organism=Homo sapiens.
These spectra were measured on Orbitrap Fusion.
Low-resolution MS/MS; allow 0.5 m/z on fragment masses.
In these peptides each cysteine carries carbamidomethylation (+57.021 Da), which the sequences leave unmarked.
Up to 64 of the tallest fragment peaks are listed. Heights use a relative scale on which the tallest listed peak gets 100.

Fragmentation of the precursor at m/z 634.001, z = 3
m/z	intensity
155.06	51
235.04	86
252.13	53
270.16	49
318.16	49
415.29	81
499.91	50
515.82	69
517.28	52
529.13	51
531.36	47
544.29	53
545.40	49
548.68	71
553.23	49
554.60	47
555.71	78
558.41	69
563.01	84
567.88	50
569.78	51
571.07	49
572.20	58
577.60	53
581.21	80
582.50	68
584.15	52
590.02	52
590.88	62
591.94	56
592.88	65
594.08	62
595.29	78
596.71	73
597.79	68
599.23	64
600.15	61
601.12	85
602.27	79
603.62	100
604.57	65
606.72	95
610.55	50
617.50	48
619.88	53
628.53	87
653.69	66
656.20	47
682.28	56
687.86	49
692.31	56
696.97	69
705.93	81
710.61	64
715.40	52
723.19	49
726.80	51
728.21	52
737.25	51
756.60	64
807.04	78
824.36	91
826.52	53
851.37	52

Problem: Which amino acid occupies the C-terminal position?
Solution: K, lysine.

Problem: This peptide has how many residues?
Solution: The peptide has 17 residues.

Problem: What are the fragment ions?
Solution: 155.06 [y1 +K(+8.01)]; 318.16 [y2 +Y]; 415.29 [y3 +P]; 737.25 [y6 +GEK(+8.01)]; 824.36 [y7 +S]; 705.93 [y12^2]; 756.60 [y13^2 +T]; 807.04 [y14^2 +T]; 582.50 [b11^2]

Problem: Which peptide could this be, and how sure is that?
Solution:
* SSLTTHQAIHSGEK(+8.01)PYK(+8.01) [99%]

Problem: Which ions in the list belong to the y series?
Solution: y1, y2, y3, y6, y7, y12, y13 and y14.

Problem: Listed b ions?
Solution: b11.